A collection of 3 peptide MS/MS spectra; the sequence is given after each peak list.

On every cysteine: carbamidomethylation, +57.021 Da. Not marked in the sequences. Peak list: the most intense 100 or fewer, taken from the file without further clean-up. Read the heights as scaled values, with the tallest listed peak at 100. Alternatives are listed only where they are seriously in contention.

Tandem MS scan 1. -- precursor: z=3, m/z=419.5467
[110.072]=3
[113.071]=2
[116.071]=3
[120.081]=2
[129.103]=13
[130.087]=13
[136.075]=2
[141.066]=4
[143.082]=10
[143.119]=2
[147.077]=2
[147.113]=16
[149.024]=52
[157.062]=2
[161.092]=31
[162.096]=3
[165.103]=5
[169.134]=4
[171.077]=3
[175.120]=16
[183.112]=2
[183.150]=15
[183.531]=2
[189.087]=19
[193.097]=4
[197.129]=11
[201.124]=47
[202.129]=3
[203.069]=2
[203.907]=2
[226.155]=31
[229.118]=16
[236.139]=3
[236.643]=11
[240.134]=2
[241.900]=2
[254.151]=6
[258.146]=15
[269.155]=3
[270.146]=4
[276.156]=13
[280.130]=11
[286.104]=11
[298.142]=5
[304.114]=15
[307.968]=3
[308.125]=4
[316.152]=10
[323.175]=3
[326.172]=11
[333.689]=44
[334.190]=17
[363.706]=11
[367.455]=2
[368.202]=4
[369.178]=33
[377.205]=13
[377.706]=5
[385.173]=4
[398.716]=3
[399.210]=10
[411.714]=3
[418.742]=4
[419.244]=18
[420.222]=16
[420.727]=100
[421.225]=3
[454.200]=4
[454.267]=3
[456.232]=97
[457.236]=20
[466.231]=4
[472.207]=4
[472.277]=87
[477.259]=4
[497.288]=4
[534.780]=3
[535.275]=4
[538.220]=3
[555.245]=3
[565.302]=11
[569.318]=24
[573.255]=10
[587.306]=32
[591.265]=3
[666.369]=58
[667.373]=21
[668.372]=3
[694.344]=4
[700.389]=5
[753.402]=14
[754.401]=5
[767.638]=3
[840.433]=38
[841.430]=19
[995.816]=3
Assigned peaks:
* 456.232 = y4
* 666.369 = y6
* 201.124 = int. IS
* 333.689 = y6 2+
* 840.433 = y8
* 161.092 = a2
* 569.318 = y5
* 667.373 = y6 isotope
* 457.236 = y4 isotope
* 841.430 = y8 isotope
* 189.087 = b2
* 334.190 = y6 2+ isotope
* 175.120 = y1
* 229.118 = int. DI
* 258.146 = int. IGS
* 304.114 = b3
* 753.402 = y7
* 276.156 = y5-H2O 2+
* 377.205 = y7 2+
* 286.104 = b3-H2O
* 399.210 = y3
* 573.255 = b6-H2O
* 316.152 = int. SDI
* 377.706 = y7 2+ isotope
* 754.401 = y7 isotope
* 298.142 = int. SDI-H2O
* 477.259 = y9 2+
* 368.202 = y7-H2O 2+
* 668.372 = y6 2nd isotope
* 591.265 = b6
* 534.780 = y10 2+
* 202.129 = int. IS isotope
* 110.072 = immonium H
* 171.077 = b2-H2O
* 162.096 = a2 isotope
* 411.714 = y8-H2O 2+
* 240.134 = int. IGS-H2O
* 183.112 = int. IS-H2O
Rank 1: TSDISSPIGSHR
Confidence: very high
Lower-ranked matches: none

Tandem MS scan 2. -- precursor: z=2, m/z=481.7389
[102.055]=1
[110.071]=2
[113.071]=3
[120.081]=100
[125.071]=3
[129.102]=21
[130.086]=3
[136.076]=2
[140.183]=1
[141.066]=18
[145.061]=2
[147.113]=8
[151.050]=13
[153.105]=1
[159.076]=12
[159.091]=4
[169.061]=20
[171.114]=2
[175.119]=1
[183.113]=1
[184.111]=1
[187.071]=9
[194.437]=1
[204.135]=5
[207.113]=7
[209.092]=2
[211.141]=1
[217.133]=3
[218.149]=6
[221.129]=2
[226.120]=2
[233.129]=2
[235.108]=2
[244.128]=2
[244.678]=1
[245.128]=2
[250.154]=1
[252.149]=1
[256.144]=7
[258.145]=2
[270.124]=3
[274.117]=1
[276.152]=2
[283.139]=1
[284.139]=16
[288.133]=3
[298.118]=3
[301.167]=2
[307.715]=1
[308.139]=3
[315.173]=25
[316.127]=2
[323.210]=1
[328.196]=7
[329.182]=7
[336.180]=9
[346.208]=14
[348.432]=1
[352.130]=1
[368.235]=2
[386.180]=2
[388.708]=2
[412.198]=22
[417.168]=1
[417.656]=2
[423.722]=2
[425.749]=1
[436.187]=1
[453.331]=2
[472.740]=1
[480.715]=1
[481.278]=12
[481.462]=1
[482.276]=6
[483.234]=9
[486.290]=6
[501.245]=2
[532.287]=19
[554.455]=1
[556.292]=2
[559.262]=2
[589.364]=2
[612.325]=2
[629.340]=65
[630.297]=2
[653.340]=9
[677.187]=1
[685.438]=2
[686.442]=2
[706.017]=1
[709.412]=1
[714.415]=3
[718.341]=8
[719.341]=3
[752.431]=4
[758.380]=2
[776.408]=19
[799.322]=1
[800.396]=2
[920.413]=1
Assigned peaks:
* 120.081 = immonium F
* 629.340 = y5
* 315.173 = y5 2+
* 412.198 = int. PWQ
* 129.102 = y1-H2O
* 169.061 = b2-H2O
* 776.408 = y6
* 532.287 = y4
* 284.139 = int. PW
* 346.208 = y3
* 159.076 = a2
* 483.234 = int. PWQA
* 187.071 = b2
* 147.113 = y1
* 256.144 = int. PW-CO
* 329.182 = y3-NH3
* 328.196 = y3-H2O
* 207.113 = int. SF-CO
* 218.149 = y2
* 159.091 = immonium W
* 217.133 = int. FP-CO
* 130.086 = y1-NH3
* 559.262 = int. FPWQ
* 316.127 = b3-H2O
* 235.108 = int. SF
* 245.128 = int. FP
* 388.708 = y6 2+
* 386.180 = int. WQA
Rank 1: (ac)-GSFPWQAK
Confidence: very high
Lower-ranked matches: none

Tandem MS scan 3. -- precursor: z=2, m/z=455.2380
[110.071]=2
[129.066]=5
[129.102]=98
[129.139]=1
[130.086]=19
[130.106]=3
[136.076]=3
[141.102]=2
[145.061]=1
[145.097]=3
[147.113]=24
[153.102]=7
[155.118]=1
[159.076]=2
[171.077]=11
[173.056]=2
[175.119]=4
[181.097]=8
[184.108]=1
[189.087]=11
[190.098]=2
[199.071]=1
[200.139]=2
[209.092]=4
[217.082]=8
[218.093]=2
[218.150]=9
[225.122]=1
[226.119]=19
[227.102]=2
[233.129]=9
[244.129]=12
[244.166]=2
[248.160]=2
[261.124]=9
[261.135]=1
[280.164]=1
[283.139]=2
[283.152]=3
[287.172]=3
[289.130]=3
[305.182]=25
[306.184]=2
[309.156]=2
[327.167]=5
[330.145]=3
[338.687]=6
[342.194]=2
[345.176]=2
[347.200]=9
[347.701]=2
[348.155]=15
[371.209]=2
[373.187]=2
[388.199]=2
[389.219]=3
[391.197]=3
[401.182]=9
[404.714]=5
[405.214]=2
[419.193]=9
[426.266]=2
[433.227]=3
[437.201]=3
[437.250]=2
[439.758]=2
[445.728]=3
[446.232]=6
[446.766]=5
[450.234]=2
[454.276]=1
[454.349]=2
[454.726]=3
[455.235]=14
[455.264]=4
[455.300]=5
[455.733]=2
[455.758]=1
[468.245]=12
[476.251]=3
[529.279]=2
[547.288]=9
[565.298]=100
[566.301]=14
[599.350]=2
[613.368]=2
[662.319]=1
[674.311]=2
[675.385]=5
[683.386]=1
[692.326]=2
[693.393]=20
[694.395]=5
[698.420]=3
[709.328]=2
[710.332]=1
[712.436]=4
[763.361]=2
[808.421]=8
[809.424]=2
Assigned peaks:
* 565.298 = y5
* 129.102 = y1-H2O
* 305.182 = y3
* 147.113 = y1
* 693.393 = y6
* 130.086 = y1-NH3
* 348.155 = int. PYS
* 566.301 = y5 isotope
* 455.235 = prec 2+
* 468.245 = y4
* 244.129 = int. DK
* 189.087 = a2
* 218.150 = y2
* 233.129 = int. PY-CO
* 547.288 = y5-H2O
* 419.193 = int. PYSA
* 347.200 = y6 2+
* 261.124 = int. PY
* 808.421 = y7
* 217.082 = b2
* 338.687 = y6-NH3 2+
* 446.232 = prec-H2O 2+
* 327.167 = b3-H2O
* 404.714 = y7 2+
* 675.385 = y6-H2O
* 694.395 = y6 isotope
* 330.145 = int. PYS-H2O
* 287.172 = y3-H2O
* 283.152 = y5 2+
* 130.106 = y1-H2O isotope
* 389.219 = int. KPY
* 476.251 = int. KPYS
* 136.076 = immonium Y
* 200.139 = y2-H2O
* 347.701 = y6 2+ isotope
* 809.424 = y7 isotope
* 455.733 = prec 2+ isotope
* 674.311 = b6-H2O
* 450.234 = y4-H2O
* 763.361 = b7
* 159.076 = int. SA
* 306.184 = y3 isotope
* 692.326 = b6
* 345.176 = b3
* 405.214 = y7 2+ isotope
* 199.071 = b2-H2O
Rank 1: TDKPYSAK
Confidence: very high
Lower-ranked matches: none

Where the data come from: Sample source (organism): Homo sapiens. The protease used was trypsin. Fragment ions were generated by HCD.